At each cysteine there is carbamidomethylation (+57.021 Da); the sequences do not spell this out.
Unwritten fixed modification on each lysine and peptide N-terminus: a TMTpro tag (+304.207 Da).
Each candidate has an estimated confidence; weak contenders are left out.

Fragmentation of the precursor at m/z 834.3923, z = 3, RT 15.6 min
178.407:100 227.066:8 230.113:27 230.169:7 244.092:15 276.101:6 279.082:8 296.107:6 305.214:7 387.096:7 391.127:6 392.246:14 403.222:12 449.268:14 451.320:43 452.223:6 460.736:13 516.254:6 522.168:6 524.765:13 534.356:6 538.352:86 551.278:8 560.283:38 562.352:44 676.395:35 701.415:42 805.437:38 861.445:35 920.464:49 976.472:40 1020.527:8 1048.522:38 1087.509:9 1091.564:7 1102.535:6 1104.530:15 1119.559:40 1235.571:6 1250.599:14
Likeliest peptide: SGLNEDQAMM[Oxidation]QDCYSK (90%); SGLNEDQAM[Oxidation]MQDCYSK (10%)
These differ only in where the modification sits.
Mods: oxidation on M10
Molecular formula: C90[13C]14H167N23[15N]4O37S3
Calculated monoisotopic mass: 2500.1529 Da
Precursor error: +0.9 ppm
Cleavages seen: 15 of 15
Source protein: Serine/threonine-protein kinase SMG1 (SMG1, Q96Q15)
Position in protein: 1917-1932
Organism: Homo sapiens
Precursor neutral mass: 2500.155 Da
Order not shown by the fragments: none
Interpreted peaks (top candidate): 244.092 -> internal NE, 276.101 -> internal M[Oxidation]Q, 279.082 -> internal MM[Oxidation], 305.214 -> cleaved tag, 391.127 -> internal M[Oxidation]QD, 392.246 -> b1+, 449.268 -> b2+, 451.320 -> y1+, 522.168 -> internal MM[Oxidation]QD, 534.356 -> a3+, 538.352 -> y2+, 562.352 -> b3+, 676.395 -> b4+, 701.415 -> y3+, 805.437 -> b5+, 861.445 -> y4+, 920.464 -> b6+, 976.472 -> y5+, 1020.527 -> a7+, 1048.522 -> b7+, 1087.509 -> y6-NH3+, 1091.564 -> a8+, 1102.535 -> b8-NH3+, 1104.530 -> y6+, 1119.559 -> b8+, 1250.599 -> b9+

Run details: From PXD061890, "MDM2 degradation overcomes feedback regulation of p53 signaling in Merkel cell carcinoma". This sample is of Homo sapiens origin. Proteins were subjected to digestion with trypsin. Fragmentation was carried out by HCD, with Orbitrap Fusion Lumos as the instrument.